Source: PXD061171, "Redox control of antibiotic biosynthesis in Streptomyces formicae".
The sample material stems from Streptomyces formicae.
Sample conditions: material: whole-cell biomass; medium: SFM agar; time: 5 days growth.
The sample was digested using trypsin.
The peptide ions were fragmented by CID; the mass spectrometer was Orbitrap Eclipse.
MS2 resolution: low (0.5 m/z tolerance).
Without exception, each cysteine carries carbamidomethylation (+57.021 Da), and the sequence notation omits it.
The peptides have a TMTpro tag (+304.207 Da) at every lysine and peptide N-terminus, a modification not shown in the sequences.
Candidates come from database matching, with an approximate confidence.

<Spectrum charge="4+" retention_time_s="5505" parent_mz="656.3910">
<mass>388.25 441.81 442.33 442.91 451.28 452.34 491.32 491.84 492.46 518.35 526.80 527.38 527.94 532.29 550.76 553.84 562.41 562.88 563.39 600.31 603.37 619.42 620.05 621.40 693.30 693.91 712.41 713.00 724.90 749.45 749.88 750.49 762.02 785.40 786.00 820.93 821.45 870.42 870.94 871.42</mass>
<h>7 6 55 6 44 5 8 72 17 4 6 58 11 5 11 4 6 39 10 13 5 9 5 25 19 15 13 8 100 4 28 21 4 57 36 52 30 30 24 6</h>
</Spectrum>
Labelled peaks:
- 451.28: y1
- 442.33: y2(2+)
- 491.84: y3(2+)
- 527.38: y4(2+)
- 562.88: y5(2+)
- 619.42: y6(2+)
- 712.41: y8(2+)
- 762.02: y9(2+)
- 550.76: b8(2+)
- 600.31: b9(2+)
- 693.30: b11(2+)
- 749.88: b12(2+)
- 785.40: b13(2+)
- 820.93: b14(2+)
- 870.42: b15(2+)
- 452.34: y1 isotope
Top hit: NGFYGSGLVDALAAVKK (confidence 0.99)
Modified residues: only the fixed ones
Molecular formula: C102[13C]21H199N23[15N]6O32
Monoisotopic mass: 2621.5363 Da
Share of listed intensity explained: 58%
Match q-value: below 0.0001
From protein: Secreted subtilisin-like protease (KY5_1731, A0A291Q4X0)
Species: Streptomyces formicae
Precursor neutral mass: 2621.535 Da